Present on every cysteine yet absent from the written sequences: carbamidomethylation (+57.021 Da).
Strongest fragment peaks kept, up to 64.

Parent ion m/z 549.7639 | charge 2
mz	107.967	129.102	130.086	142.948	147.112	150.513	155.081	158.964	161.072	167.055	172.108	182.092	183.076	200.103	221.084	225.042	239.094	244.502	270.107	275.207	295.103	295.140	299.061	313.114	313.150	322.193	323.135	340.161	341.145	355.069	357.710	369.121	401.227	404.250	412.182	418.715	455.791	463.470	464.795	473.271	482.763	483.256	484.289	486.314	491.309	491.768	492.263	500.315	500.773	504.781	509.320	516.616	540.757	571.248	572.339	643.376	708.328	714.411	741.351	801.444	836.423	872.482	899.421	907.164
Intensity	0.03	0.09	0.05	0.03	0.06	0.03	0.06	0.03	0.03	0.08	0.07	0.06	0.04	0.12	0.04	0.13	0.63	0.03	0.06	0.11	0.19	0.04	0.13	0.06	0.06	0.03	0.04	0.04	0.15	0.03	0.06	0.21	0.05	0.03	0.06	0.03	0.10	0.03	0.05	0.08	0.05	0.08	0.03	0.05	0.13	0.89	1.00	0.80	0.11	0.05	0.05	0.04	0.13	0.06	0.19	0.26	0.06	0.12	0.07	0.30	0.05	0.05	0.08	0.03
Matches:
1. QASAAVS[Phospho]EKK | 0.99
Modifications: phosphorylation on S7; Calculated mass: 1097.5118 Da; Error: +1.3 ppm; Explained intensity: 32%; Observed mass: 1097.513 Da
Assigned peaks: y1 147.112 | y2 275.207 | y3 404.250 | y4 571.248 | y6 741.351 | y8 899.421 | b2 200.103 | y1-H2O 129.102 | y1-NH3 130.086 | y4-H3PO4 473.271 | y5-H3PO4 572.339 | y6-H3PO4 643.376 | y6-H3PO4^2 322.193 | y7-H3PO4 714.411 | y7-H3PO4^2 357.710 | y8-H3PO4 801.444 | y8-H3PO4^2 401.227 | y9-H3PO4 872.482 | b2-H2O 182.092 | b2-NH3 183.076 | b3-NH3 270.107 | b4-H2O 340.161 | b4-NH3 341.145 | b5-NH3 412.182 | a2 172.108 | precursor-H3PO4^2 500.773 | precursor-H2O^2 540.757

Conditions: The study's record names Saccharomyces cerevisiae and Homo sapiens. The sample: extract: phosphopeptides (Fe(III)-IMAC enrichment). The data come from Orbitrap Fusion Lumos.